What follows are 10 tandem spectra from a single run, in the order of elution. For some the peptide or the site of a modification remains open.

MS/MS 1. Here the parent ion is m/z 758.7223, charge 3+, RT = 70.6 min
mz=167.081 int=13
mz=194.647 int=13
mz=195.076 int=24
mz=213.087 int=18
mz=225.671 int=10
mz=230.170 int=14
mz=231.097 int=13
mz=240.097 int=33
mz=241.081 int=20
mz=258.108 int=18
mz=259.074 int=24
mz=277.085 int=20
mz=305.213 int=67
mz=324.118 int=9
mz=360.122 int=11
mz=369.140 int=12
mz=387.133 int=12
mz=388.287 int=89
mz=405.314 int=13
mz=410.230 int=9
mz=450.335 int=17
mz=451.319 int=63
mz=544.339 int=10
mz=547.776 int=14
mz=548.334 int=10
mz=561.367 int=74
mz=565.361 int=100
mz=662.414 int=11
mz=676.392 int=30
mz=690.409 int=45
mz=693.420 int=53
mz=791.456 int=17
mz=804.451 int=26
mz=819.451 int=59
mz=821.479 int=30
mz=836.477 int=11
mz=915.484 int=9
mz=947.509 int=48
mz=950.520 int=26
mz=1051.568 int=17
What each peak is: 451.32 y1 | 565.36 y2 | 693.42 y3 | 821.48 y4 | 950.52 y5 | 1051.57 y6 | 561.37 b2 | 690.41 b3 | 819.45 b4 | 410.23 b4 2+ | 947.51 b5 | 547.78 b6 2+ | 548.33 y2-NH3 | 676.39 y3-NH3 | 804.45 y4-NH3 | 544.34 b2-NH3 | 405.31 a1 | 662.41 a3 | 791.46 a4 | 213.09 int ET-H2O | 231.10 int ET | 240.10 int QE-H2O | 258.11 int QE | 259.07 int M[+15.9949]E-H2O | 277.09 int M[+15.9949]E | 305.21 tag ion
Potential peptides:
1. K[+304.2071]QEEQM[+15.9949]ETEQQNK[+304.2071] [0.90]
2. [+304.2071]-KQEEQM[+15.9949]ETEQQNK[+304.2071] [0.10]
Same sequence; the site is what is uncertain.
Matched intensity: 76%

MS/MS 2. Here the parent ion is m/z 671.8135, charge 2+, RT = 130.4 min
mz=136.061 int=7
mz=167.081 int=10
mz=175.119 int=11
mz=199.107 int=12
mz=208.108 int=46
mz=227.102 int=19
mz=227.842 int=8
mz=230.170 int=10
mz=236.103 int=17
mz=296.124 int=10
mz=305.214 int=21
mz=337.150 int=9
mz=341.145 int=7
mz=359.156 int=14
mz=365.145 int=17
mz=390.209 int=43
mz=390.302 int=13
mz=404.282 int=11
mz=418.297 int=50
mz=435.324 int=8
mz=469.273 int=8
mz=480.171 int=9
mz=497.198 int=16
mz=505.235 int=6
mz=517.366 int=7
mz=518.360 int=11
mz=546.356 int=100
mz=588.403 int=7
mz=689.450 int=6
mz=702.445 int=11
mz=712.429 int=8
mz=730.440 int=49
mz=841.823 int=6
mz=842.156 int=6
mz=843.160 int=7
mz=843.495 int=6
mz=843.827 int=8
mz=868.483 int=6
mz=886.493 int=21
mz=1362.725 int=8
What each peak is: 359.16 y3 | 418.30 b1 | 546.36 b2 | 730.44 b4 | 341.15 y3-H2O | 712.43 b4-H2O | 886.49 b6-H3PO4 | 390.30 a1 | 518.36 a2 | 702.45 a4 | 199.11 int PE-CO | 227.10 int PE | 305.21 tag ion
Potential peptides:
1. [+304.2071]-LQPSSS[+79.9663]PEN [0.95]
Matched intensity: 52%

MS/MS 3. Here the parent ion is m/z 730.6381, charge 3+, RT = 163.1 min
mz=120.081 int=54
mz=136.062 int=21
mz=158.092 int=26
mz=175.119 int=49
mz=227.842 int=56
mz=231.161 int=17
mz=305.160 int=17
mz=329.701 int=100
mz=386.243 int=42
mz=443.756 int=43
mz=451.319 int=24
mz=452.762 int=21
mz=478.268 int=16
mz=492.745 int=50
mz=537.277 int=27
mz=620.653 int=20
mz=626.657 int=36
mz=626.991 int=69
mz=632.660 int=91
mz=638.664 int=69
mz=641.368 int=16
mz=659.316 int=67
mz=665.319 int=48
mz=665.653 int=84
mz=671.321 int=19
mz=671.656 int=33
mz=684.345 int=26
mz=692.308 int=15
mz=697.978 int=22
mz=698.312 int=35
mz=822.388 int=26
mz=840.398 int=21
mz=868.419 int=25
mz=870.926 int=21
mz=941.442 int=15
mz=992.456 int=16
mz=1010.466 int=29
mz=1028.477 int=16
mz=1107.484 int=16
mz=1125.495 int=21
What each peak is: 175.12 y1 | 537.28 y4 | 684.35 y5 | 231.16 b1 2+ | 492.75 b5 2+ | 158.09 y1-NH3 | 305.16 y2-NH3 | 840.40 y7-H3PO4 | 941.44 y8-H3PO4 | 329.70 b3-H3PO4 2+ | 386.24 b4-H3PO4 2+ | 443.76 b5-H3PO4 2+ | 697.98 parent-H3PO4 3+ | 120.08 F immonium | 698.31 parent-H3PO4 3+ 13C
Potential peptides:
1. [+304.2071]-RNT[+79.9663]IDS[+79.9663]TSS[+79.9663]FSQFR [0.60]
2. [+304.2071]-RNT[+79.9663]IDS[+79.9663]TS[+79.9663]SFSQFR [0.30]
Same sequence; the site is what is uncertain.

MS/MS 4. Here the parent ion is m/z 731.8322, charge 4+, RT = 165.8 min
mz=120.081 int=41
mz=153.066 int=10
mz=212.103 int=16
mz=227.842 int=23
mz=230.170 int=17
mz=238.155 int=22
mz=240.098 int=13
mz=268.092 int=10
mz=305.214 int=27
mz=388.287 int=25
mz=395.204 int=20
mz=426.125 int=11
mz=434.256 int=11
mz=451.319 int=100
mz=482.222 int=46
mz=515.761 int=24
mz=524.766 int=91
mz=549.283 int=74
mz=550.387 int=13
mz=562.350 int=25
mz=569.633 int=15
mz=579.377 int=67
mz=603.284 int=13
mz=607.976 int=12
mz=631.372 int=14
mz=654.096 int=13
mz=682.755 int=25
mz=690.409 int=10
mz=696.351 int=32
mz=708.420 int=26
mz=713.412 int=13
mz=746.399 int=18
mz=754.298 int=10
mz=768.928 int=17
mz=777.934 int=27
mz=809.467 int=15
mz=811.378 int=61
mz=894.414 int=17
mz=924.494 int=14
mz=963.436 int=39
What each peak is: 451.32 y1 | 579.38 y2 | 708.42 y3 | 809.47 y4 | 924.49 y5 | 434.26 b1 | 549.28 b2 | 696.35 b3 | 811.38 b4 | 562.35 y2-NH3 | 690.41 y3-H2O | 713.41 y7-H3PO4 2+ | 777.93 y8-H3PO4 2+ | 894.41 b5-H3PO4 | 120.08 F immonium | 305.21 tag ion
Potential peptides:
1. [+304.2071]-EDFDT[+79.9663]S[+79.9663]IES[+79.9663]K[+304.2071]DTEQK[+304.2071] [0.95]
Matched intensity: 52%

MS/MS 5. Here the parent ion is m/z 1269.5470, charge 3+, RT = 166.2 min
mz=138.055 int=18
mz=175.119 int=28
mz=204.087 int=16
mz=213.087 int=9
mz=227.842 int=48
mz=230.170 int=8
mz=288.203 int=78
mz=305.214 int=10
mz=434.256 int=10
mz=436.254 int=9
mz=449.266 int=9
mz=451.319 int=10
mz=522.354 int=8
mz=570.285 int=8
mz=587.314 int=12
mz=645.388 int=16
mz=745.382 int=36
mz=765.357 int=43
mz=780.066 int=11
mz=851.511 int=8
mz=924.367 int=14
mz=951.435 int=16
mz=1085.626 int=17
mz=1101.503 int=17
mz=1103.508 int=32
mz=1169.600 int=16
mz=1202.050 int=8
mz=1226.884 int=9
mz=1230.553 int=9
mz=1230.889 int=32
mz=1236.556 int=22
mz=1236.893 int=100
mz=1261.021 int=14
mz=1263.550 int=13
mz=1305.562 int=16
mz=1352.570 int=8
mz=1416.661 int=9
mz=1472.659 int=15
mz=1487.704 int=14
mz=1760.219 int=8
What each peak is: 175.12 y1 | 288.20 y2 | 587.31 y5 | 745.38 y7 | 1103.51 y10 | 1305.56 y12 | 1101.50 y21 2+ | 434.26 b1 | 765.36 b4 | 951.44 b5 | 570.29 y5-NH3 | 1202.05 b21-H3PO4 2+ | 1236.56 parent-H3PO4 3+ | 1263.55 parent-NH3 3+ | 305.21 tag ion | 1236.89 parent-H3PO4 3+ 13C
Potential peptides:
1. [+304.2071]-EESDWPASGSSS[+79.9663]PLRGESAADSDGWDSAPSDLR picked at isotope +1 [0.55]
2. [+304.2071]-EESDWPAS[+79.9663]GSSSPLRGESAADSDGWDSAPSDLR picked at isotope +1 [0.15]
3. [+304.2071]-EESDWPASGS[+79.9663]SSPLRGESAADSDGWDSAPSDLR picked at isotope +1 [0.10]
4. [+304.2071]-EESDWPASGSS[+79.9663]SPLRGESAADSDGWDSAPSDLR picked at isotope +1 [0.10]
Same sequence; the site is what is uncertain.

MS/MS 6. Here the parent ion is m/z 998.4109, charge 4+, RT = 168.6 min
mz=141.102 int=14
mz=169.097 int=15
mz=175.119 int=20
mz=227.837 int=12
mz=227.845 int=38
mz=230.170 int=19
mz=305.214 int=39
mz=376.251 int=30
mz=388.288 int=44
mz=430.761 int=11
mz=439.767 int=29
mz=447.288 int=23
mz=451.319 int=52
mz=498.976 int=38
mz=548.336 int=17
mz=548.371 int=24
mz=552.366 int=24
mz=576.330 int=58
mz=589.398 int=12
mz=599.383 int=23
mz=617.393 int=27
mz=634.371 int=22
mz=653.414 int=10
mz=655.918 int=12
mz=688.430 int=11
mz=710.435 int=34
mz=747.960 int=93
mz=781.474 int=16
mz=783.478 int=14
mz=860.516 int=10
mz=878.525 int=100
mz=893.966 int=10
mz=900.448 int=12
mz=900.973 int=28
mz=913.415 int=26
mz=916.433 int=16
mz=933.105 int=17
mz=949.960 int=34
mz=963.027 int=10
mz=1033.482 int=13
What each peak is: 451.32 y1 | 552.37 y2 | 653.41 y3 | 710.44 y4 | 781.47 y5 | 878.53 y6 | 439.77 y6 2+ | 655.92 y7 2+ | 747.96 y9 2+ | 498.98 y9 3+ | 783.48 y10 2+ | 963.03 y13 2+ | 376.25 b1 | 447.29 b2 | 576.33 b3 | 860.52 y6-H2O | 430.76 y6-H2O 2+ | 548.34 a3 | 141.10 int AP-CO | 169.10 int AP | 599.38 int PSK[+304.2071]-H2O | 617.39 int PSK[+304.2071] | 688.43 int APSK[+304.2071] | 305.21 tag ion
Potential peptides:
1. [+304.2071]-AAES[+79.9663]S[+79.9663]SDS[+79.9663]S[+79.9663]DSDSSEDDEAPSK[+304.2071]PAGTTK[+304.2071] [0.10]
2. [+304.2071]-AAES[+79.9663]S[+79.9663]S[+79.9663]DS[+79.9663]SDSDSSEDDEAPSK[+304.2071]PAGTTK[+304.2071] [0.10]
3. [+304.2071]-AAES[+79.9663]S[+79.9663]S[+79.9663]DSS[+79.9663]DSDSSEDDEAPSK[+304.2071]PAGTTK[+304.2071] [0.05]
4. [+304.2071]-AAESS[+79.9663]SDS[+79.9663]S[+79.9663]DS[+79.9663]DSSEDDEAPSK[+304.2071]PAGTTK[+304.2071] [0.05]
Same sequence; the site is what is uncertain.

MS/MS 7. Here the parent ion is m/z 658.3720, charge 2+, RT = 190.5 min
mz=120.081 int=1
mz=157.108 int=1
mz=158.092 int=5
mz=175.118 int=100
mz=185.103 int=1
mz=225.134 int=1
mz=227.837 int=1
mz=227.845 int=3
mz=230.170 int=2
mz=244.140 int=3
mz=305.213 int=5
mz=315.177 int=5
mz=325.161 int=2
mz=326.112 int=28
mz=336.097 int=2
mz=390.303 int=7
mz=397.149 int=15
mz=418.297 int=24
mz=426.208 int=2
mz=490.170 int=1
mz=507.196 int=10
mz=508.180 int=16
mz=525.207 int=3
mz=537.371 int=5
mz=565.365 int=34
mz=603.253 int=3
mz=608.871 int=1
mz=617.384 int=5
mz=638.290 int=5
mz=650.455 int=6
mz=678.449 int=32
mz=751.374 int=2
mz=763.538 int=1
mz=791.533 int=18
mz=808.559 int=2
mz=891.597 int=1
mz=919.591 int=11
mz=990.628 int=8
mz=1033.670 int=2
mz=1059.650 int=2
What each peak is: 175.12 y1 | 326.11 y2 | 397.15 y3 | 525.21 y4 | 638.29 y5 | 751.37 y6 | 418.30 b1 | 565.37 b2 | 678.45 b3 | 791.53 b4 | 919.59 b5 | 990.63 b6 | 157.11 y1-H2O | 158.09 y1-NH3 | 507.20 y4-H2O | 508.18 y4-NH3 | 390.30 a1 | 537.37 a2 | 650.46 a3 | 763.54 a4 | 891.60 a5 | 120.08 F immonium | 305.21 tag ion
Potential peptides:
1. [+304.2071]-LFIIQAC[+47.9847]R [0.45]
2. [+304.2071]-IFIIQAC[+47.9847]R [0.45]
These differ only by I and L, which have the same mass.

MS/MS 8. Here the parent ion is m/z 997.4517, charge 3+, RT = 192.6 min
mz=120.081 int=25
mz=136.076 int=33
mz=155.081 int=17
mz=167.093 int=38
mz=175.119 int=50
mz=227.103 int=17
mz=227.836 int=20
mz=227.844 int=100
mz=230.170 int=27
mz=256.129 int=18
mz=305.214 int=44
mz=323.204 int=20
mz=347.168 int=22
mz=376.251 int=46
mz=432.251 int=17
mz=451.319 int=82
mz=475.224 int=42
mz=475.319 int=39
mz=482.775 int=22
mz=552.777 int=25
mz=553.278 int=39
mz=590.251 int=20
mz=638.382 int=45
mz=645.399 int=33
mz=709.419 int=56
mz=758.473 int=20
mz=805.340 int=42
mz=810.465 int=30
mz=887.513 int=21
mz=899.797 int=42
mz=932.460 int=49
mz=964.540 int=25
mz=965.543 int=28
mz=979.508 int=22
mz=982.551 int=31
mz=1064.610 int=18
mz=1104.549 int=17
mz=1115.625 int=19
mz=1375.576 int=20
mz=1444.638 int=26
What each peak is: 175.12 y1 | 347.17 y3 | 475.22 y4 | 590.25 y5 | 805.34 y7 | 475.32 b2 | 638.38 b3 | 709.42 b4 | 810.47 b5 | 982.55 b7 | 964.54 b7-H2O | 136.08 Y immonium | 305.21 tag ion | 965.54 b7-H2O 13C
Potential peptides:
1. [+304.2071]-GLYATATVIS[+79.9663]S[+79.9663]PSTEELSQDQGDR picked at isotope +1 [0.20]
2. [+304.2071]-GLYATAT[+79.9663]VISS[+79.9663]PSTEELSQDQGDR picked at isotope +1 [0.20]
3. [+304.2071]-GLYATATVISS[+79.9663]PS[+79.9663]TEELSQDQGDR picked at isotope +1 [0.10]
4. [+304.2071]-GLYATATVISS[+79.9663]PST[+79.9663]EELSQDQGDR picked at isotope +1 [0.05]
Same sequence; the site is what is uncertain.

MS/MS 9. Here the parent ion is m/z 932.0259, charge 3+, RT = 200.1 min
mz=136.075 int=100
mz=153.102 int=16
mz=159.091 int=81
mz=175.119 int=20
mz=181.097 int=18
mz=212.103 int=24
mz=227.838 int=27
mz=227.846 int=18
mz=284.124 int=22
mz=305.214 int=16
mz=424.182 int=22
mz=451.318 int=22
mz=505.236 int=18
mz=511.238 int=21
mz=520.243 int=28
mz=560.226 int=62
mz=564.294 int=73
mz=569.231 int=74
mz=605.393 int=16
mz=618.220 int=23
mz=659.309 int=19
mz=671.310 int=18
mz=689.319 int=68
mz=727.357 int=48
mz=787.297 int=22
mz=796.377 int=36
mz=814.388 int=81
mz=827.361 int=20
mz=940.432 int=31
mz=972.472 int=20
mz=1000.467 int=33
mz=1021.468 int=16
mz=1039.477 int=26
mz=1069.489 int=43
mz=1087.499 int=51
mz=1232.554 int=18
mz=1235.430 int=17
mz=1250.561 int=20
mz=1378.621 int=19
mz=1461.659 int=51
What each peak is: 175.12 y1 | 787.30 y7 | 1235.43 y11 | 618.22 y11 2+ | 564.29 b3 | 727.36 b4 | 814.39 b5 | 1000.47 b6 | 1087.50 b7 | 1250.56 b8 | 1378.62 b9 | 505.24 y5-H3PO4 | 689.32 y7-H3PO4 | 569.23 y11-H3PO4 2+ | 796.38 b5-H2O | 1069.49 b7-H2O | 1232.55 b8-H2O | 1461.66 b10-H3PO4 | 972.47 a6 | 136.08 Y immonium | 159.09 W immonium | 305.21 tag ion
Potential peptides:
1. [+304.2071]-GSDYSWSYQT[+79.9663]PPSS[+79.9663]PSSS[+79.9663]SSR [0.60]
2. [+304.2071]-GSDYSWSYQT[+79.9663]PPS[+79.9663]SPSSSSS[+79.9663]R [0.10]
3. [+304.2071]-GSDYSWSYQT[+79.9663]PPS[+79.9663]SPSSS[+79.9663]SSR [0.10]
4. [+304.2071]-GSDYSWSYQT[+79.9663]PPS[+79.9663]SPSS[+79.9663]SSSR [0.05]
Same sequence; the site is what is uncertain.

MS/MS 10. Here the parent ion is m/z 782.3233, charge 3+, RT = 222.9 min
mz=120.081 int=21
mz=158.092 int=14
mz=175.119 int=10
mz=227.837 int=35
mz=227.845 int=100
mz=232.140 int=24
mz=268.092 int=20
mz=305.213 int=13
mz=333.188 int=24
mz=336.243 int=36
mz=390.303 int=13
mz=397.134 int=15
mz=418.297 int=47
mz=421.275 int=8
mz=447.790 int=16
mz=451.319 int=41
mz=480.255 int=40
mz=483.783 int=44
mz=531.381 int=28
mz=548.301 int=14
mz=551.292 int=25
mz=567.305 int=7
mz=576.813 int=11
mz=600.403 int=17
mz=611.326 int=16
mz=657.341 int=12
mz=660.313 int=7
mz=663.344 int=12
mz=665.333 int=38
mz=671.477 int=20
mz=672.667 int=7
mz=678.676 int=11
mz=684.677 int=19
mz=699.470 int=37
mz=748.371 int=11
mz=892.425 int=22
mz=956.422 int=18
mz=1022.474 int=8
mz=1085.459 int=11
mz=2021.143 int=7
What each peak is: 175.12 y1 | 232.14 y2 | 333.19 y3 | 480.26 y4 | 551.29 y5 | 665.33 y6 | 956.42 y9 | 1085.46 y10 | 418.30 b1 | 531.38 b2 | 158.09 y1-NH3 | 748.37 y7-CH4SO | 892.43 y9-CH4SO | 600.40 b3-H3PO4 | 699.47 b4-H3PO4 | 390.30 a1 | 120.08 F immonium | 305.21 tag ion
Potential peptides:
1. [+304.2071]-LLS[+79.9663]VT[+79.9663]S[+79.9663]DEGSM[+15.9949]NAFTGR [0.98]
Matched intensity: 47%

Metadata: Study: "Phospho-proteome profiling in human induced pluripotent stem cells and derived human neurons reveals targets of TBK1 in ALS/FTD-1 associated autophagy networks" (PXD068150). Origin (species): Homo sapiens. Recorded for this sample: method: TMTpro 18-plex, Orbitrap HCD MS2. enzyme=trypsin. Fragmentation method: HCD.